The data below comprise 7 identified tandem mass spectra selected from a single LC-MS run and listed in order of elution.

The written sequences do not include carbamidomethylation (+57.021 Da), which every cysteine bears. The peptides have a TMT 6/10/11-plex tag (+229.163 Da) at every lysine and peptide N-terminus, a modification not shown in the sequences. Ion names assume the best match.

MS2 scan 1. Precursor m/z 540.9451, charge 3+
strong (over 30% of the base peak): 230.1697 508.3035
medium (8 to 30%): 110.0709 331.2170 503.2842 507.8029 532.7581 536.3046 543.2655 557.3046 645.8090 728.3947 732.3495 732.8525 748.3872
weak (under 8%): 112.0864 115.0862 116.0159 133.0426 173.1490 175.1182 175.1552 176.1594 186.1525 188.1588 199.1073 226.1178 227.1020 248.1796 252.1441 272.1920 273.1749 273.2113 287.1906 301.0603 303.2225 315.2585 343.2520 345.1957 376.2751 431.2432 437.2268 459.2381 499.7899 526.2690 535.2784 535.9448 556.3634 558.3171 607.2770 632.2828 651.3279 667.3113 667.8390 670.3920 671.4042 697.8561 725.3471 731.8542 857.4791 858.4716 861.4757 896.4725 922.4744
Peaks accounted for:
- y1, 376.2751
- y2, 536.3046
- y3, 651.3279
- y4, 748.3872
- y6^2, 532.7581
- y8^2, 645.8090
- b1, 331.2170
- b3, 557.3046
- b5^2, 437.2268
- b7^2, 543.2655
- a1, 303.2225
- precursor-NH3^3, 535.2784
- imm. R-NH3, 112.0864
- imm. C(cam), 133.0426
- cleaved tag, 230.1697
Top candidate: TPECRPDCK [99%]
Mass error: -1.9 ppm
Bonds covered: 6 of 8
Residues whose order the peaks leave open: P2-E3, C4-R5

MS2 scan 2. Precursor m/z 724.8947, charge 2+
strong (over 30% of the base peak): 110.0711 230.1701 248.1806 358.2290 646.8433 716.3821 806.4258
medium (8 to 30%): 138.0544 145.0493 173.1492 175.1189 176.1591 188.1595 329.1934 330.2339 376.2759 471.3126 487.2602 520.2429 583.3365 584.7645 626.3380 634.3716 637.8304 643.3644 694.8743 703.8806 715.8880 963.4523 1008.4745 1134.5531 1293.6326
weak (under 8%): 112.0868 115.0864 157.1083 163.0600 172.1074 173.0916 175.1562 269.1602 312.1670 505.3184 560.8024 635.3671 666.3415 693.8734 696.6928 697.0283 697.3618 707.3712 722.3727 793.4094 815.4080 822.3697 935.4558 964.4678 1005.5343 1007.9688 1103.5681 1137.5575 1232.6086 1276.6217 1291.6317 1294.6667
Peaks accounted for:
- y1, 175.1189
- y3, 329.1934
- y6, 643.3644
- y8, 815.4080
- b1, 358.2290
- b2, 471.3126
- b3, 634.3716
- b5, 806.4258
- b8^2, 560.8024
- y1-H2O, 157.1083
- y3-NH3, 312.1670
- y6-NH3, 626.3380
- b8-NH3, 1103.5681
- a1, 330.2339
- precursor-H2O^2, 715.8880
- precursor-NH3^2, 716.3821
- imm. R-NH3, 112.0868
- cleaved tag, 230.1701
Top candidate: QLYGDTGRPGR [99%]
Mass error: +1.0 ppm
Bonds covered: 6 of 10
Residues whose order the peaks leave open: G4-D5, T6-R8, P9-G10

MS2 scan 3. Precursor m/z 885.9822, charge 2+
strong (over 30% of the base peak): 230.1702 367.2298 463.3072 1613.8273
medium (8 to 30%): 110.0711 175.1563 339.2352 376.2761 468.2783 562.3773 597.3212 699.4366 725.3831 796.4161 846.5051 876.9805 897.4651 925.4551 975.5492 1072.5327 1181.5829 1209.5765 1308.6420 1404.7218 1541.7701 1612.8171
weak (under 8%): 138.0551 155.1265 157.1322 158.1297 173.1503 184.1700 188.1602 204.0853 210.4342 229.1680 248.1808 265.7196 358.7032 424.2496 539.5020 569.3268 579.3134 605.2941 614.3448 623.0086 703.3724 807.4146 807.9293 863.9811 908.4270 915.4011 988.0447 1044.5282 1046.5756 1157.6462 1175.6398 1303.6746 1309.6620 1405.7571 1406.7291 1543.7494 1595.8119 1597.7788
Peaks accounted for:
- y1, 376.2761
- y2, 463.3072
- y3, 562.3773
- y4, 699.4366
- y5, 846.5051
- y6, 975.5492
- y7, 1046.5756
- y9, 1303.6746
- y10, 1404.7218
- b1, 367.2298
- b2, 468.2783
- b3, 597.3212
- b4, 725.3831
- b5, 796.4161
- b6, 925.4551
- b7, 1072.5327
- b8, 1209.5765
- b8^2, 605.2941
- b9, 1308.6420
- b3-H2O, 579.3134
- b6-NH3, 908.4270
- a1, 339.2352
- a3, 569.3268
- a6, 897.4651
- a7, 1044.5282
- precursor-H2O^2, 876.9805
- imm. H, 110.0711
- cleaved tag, 230.1702
Top candidate: HTEQAEFHVSK [99%]
Mass error: +1.8 ppm
Bonds covered: 10 of 10
Residues whose order the peaks leave open: none

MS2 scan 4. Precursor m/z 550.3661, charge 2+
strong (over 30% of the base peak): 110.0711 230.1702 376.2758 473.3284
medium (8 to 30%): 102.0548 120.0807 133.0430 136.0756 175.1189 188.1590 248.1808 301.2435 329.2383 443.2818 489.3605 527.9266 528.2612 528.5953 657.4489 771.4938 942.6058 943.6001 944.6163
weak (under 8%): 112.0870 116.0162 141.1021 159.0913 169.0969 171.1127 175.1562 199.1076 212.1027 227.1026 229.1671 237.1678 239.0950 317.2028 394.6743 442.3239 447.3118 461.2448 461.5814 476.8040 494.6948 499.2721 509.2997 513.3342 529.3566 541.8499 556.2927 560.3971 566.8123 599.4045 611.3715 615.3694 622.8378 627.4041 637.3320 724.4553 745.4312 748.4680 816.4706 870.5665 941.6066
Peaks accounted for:
- y1, 376.2758
- y2, 489.3605
- y3, 560.3971
- y4, 657.4489
- b3, 443.2818
- b5, 611.3715
- b6, 724.4553
- precursor-NH3^2, 541.8499
- cleaved tag, 230.1702
Top candidate: AAAPALK [90%]
Mass error: +0.9 ppm
Bonds covered: 4 of 6
Residues whose order the peaks leave open: A1-A3

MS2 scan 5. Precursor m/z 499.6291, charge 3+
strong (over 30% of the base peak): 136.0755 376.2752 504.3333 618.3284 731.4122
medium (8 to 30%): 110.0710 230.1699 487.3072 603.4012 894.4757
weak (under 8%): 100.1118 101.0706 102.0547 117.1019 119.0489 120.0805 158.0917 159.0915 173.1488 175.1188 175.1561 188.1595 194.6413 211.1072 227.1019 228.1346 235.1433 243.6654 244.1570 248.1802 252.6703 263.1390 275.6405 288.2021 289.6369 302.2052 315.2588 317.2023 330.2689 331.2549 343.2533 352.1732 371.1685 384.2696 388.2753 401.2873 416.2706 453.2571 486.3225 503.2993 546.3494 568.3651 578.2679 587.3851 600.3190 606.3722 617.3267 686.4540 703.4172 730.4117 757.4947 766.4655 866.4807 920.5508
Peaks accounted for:
- y1, 376.2752
- y2, 504.3333
- y2^2, 252.6703
- y3, 603.4012
- y3^2, 302.2052
- y4, 766.4655
- b1, 317.2023
- b2, 416.2706
- b3, 503.2993
- b4, 618.3284
- b5, 731.4122
- b6, 894.4757
- y2-H2O, 486.3225
- y2-NH3, 487.3072
- y2-NH3^2, 244.1570
- b4-H2O, 600.3190
- a2, 388.2753
- a5, 703.4172
- a6, 866.4807
- int(VQ), 228.1346
- int(YV-CO), 235.1433
- int(YV), 263.1390
- imm. Q, 101.0706
- imm. Y, 136.0755
- cleaved tag, 230.1699
Top candidate: SVSDLYVQK [99%]
Mass error: +0.2 ppm
Bonds covered: 8 of 8
Residues whose order the peaks leave open: none

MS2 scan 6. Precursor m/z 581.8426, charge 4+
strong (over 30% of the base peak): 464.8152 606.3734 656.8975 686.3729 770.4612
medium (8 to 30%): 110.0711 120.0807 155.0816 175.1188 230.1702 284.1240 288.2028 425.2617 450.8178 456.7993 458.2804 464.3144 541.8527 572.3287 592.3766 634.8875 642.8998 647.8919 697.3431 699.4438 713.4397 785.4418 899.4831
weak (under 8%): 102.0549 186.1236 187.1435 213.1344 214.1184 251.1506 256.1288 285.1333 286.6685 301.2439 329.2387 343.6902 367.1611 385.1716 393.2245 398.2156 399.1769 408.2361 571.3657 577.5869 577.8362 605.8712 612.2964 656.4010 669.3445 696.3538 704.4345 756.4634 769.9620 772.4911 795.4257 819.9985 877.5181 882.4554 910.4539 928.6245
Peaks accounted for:
- y1, 175.1188
- y2, 288.2028
- y3, 425.2617
- y3^2, 213.1344
- y4, 572.3287
- y4^2, 286.6685
- y5, 686.3729
- y5^2, 343.6902
- y6, 785.4418
- y6^2, 393.2245
- y7, 899.4831
- b1, 329.2387
- b2, 458.2804
- b3, 571.3657
- b4, 928.6245
- b4^2, 464.8152
- b6^2, 541.8527
- b7^2, 606.3734
- b8^2, 656.8975
- b9^2, 713.4397
- b10^2, 770.4612
- b11^2, 819.9985
- y3-NH3, 408.2361
- y5-NH3, 669.3445
- y7-NH3, 882.4554
- b8-H2O^2, 647.8919
- b9-H2O^2, 704.4345
- a1, 301.2439
- precursor-NH3^4, 577.5869
- int(PG), 155.0816
- int(NV-CO), 186.1236
- int(NV), 214.1184
- int(HL), 251.1506
- int(PGE), 284.1240
- int(FH), 285.1333
- int(PGET), 385.1716
- int(FHL), 398.2156
- int(NFH), 399.1769
- int(PGETLN), 612.2964
- imm. E, 102.0549
- imm. H, 110.0711
- imm. F, 120.0807
- cleaved tag, 230.1702
- precursor-NH3^4 iso1, 577.8362
Top candidate: VELKPGETLNVNFHLR [99%]
Mass error: -0.2 ppm
Bonds covered: 14 of 15
Residues whose order the peaks leave open: P5-G6

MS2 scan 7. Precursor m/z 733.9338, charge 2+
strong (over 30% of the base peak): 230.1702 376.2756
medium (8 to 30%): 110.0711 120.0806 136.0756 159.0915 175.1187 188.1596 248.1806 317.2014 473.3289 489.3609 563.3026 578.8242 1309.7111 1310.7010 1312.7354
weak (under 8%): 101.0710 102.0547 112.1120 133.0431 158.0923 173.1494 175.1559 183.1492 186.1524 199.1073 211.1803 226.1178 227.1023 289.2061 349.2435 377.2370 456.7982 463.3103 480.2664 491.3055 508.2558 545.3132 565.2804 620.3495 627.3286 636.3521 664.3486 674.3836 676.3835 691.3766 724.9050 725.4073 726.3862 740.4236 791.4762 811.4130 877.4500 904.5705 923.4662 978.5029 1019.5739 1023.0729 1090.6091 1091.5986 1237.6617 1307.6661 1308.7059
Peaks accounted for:
- y1, 376.2756
- y2, 489.3609
- y5, 791.4762
- y6, 904.5705
- y7, 1019.5739
- y8, 1090.6091
- b1, 377.2370
- b3, 563.3026
- b4, 676.3835
- b6, 877.4500
- b7, 978.5029
- b8, 1091.5986
- a1, 349.2435
- precursor-NH3^2, 725.4073
- imm. F, 120.0806
- cleaved tag, 230.1702
Top candidate: FADLSNTLK [99%]
Mass error: -1.1 ppm
Bonds covered: 7 of 8
Residues whose order the peaks leave open: S5-N6

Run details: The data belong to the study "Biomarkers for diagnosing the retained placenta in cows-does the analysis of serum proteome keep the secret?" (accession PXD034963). organism=Bos taurus. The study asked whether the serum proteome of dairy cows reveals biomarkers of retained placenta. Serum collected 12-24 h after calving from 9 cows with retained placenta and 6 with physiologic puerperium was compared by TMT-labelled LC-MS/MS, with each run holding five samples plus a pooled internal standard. Sample conditions: material: serum; time: 12-24 h after calving; mixed groups: retained placenta and physiologic puerperium samples plus pooled internal standard. Cleaved with trypsin. Mass spectrometer: Q Exactive.